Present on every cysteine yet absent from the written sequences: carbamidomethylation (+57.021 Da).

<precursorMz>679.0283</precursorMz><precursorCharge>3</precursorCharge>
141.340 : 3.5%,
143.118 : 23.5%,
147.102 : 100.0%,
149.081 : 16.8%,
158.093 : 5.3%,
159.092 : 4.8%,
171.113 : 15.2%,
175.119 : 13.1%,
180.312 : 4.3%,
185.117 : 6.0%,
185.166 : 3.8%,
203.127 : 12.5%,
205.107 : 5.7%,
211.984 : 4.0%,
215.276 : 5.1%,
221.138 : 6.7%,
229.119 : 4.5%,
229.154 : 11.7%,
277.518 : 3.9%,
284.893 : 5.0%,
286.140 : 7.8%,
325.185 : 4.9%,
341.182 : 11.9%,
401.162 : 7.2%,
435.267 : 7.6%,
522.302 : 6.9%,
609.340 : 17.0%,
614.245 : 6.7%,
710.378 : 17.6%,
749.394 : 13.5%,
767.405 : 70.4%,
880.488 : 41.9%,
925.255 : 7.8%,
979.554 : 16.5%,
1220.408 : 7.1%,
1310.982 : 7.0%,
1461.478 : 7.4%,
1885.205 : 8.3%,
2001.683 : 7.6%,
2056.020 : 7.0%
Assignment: AVETGVDGLDVVIGTSSFLR (confidence 0.90)
Elemental formula: C89H147N23O31 | Precursor error: -0.1 ppm | Matched intensity: 49% | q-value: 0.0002 | Protein match: homocitrate synthase (MMYC01_204791, A0A175W3F7) | Taxon: Madurella mycetomatis | Peptide ends: one end was not made by the enzyme
What each peak is:
141.340 : 3.5% ?,
143.118 : 23.5% a(2),
147.102 : 100.0% ?,
149.081 : 16.8% ?,
158.093 : 5.3% y(1)-NH3,
159.092 : 4.8% ?,
171.113 : 15.2% b(2),
175.119 : 13.1% y(1),
180.312 : 4.3% ?,
185.117 : 6.0% ?,
185.166 : 3.8% ?,
203.127 : 12.5% ?,
205.107 : 5.7% ?,
211.984 : 4.0% ?,
215.276 : 5.1% ?,
221.138 : 6.7% ?,
229.119 : 4.5% internal VE,
229.154 : 11.7% ?,
277.518 : 3.9% ?,
284.893 : 5.0% ?,
286.140 : 7.8% internal DGL,
325.185 : 4.9% ?,
341.182 : 11.9% ?,
401.162 : 7.2% ?,
435.267 : 7.6% y(3),
522.302 : 6.9% y(4),
609.340 : 17.0% y(5),
614.245 : 6.7% ?,
710.378 : 17.6% y(6),
749.394 : 13.5% y(7)-H2O,
767.405 : 70.4% y(7),
880.488 : 41.9% y(8),
925.255 : 7.8% ?,
979.554 : 16.5% y(9),
1220.408 : 7.1% ?,
1310.982 : 7.0% ?,
1461.478 : 7.4% ?,
1885.205 : 8.3% ?,
2001.683 : 7.6% ?,
2056.020 : 7.0% ?

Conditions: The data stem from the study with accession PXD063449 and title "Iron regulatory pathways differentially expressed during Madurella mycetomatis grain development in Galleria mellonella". The material is from Madurella mycetomatis. Conditions of this sample: strain: MM55; material: mycelia; treatment: iron limitation; time: 7 days; medium: iron-deplete yeast nitrogen base with glucose and glutamine, pH 6.5; extract: SDS lysate, FASP tryptic digest. The digest was prepared with trypsin. Mass spectrometer Q Exactive, fragmentation HCD.